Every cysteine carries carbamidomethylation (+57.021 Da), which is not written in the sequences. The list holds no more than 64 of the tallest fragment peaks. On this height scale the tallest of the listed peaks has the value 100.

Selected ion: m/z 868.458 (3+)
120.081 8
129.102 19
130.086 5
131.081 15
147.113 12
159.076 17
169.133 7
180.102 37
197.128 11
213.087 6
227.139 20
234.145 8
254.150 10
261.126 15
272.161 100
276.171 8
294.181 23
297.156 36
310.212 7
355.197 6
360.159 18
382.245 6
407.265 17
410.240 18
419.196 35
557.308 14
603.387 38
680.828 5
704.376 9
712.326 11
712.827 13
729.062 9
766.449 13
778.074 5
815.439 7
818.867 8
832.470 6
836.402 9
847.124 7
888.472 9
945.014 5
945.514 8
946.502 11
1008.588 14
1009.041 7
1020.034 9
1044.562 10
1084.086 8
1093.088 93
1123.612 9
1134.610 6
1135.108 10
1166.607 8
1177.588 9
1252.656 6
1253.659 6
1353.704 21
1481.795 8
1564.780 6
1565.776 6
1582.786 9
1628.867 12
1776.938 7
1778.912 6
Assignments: 272.161 b3 | 1093.088 y19^2 | 603.387 y5 | 297.156 internal PAQ | 419.196 b4 | 294.181 y2 | 1353.704 y12 | 129.102 y1-H2O | 410.240 internal PAQL | 407.265 y3 | 159.076 b2 | 131.081 a2 | 261.126 internal LM(ox) | 1008.588 y9 | 557.308 internal PAQLF | 766.449 y6 | 1628.867 y14 | 147.113 y1 | 197.128 internal PV | 1044.562 y18^2 | 254.150 b3-H2O | 1135.108 y20-CH4SO^2 isotope | 888.472 y15^2 | 704.376 internal PAQLFF | 1123.612 y10 | 120.081 imm. F | 1166.607 y20^2 | 1084.086 y19-H2O^2 | 1481.795 y13 | 945.514 y16^2 isotope | 276.171 y2-H2O | 1009.041 y17^2 | 169.133 internal PV-CO | 847.124 p-CH4SO^3 | 310.212 internal PVI | 1253.659 y11 isotope | 1134.610 y20-CH4SO^2 | 1252.656 y11 | 355.197 b4-CH4SO | 130.086 y1-NH3 | 778.074 y20^3 | 945.014 y16^2
Best hit: SALM(ox)PAQLFFKTEDGGKYPVIFK - secure
Modified residues: oxidation on M4
Molecular formula: C123H187N27O33S
Bond coverage: 18 of 22
Taxon: Homo sapiens
Measured neutral mass: 2602.352 Da
Residues whose order the peaks leave open: S1-A2, G15-K17, P19-V20

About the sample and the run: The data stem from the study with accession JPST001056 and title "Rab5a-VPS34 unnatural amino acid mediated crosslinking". The biological material was derived from Homo sapiens. Sample details: material: SDS-PAGE gel band of crosslinked product (~126 kDa); treatment: crosslinking with Rab5a(Q79L)-GTP carrying BrCO6K at position 84; crosslinking partner: VPS34 complex II. Proteolysis was carried out with trypsin. Acquired on Orbitrap Fusion Lumos.